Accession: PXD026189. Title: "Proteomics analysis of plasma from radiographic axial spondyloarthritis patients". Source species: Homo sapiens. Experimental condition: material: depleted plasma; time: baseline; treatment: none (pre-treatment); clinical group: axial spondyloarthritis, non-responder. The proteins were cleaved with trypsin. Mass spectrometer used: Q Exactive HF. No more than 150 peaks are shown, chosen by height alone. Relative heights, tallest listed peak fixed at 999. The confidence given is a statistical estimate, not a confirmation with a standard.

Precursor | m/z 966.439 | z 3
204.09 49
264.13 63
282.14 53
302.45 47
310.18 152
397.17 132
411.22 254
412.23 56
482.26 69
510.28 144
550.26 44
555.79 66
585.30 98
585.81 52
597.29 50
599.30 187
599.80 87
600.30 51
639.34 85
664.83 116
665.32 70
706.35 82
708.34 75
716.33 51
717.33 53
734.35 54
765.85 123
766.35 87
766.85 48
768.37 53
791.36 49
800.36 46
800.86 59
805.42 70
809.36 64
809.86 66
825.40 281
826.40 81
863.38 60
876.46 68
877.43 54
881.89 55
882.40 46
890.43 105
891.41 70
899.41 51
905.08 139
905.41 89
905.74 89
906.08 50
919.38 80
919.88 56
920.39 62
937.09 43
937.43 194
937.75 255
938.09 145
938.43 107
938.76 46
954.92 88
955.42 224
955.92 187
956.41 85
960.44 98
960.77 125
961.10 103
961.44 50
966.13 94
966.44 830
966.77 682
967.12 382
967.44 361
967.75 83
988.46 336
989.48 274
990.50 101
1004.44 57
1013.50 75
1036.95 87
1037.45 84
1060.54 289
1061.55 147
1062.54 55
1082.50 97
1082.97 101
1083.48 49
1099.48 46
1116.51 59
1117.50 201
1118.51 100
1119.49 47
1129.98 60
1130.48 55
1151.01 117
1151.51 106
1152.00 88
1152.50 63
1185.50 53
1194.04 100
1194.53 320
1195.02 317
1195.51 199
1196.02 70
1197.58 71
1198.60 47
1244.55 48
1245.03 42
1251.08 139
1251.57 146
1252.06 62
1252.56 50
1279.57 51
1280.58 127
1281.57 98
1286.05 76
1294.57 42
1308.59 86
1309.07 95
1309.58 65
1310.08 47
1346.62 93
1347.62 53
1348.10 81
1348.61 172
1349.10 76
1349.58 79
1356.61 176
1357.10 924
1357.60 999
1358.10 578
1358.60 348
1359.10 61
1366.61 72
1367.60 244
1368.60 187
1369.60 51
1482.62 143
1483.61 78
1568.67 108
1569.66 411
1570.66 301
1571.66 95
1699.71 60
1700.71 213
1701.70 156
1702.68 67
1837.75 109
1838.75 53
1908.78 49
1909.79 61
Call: no peptide assigned
Observed mass: 2896.295 Da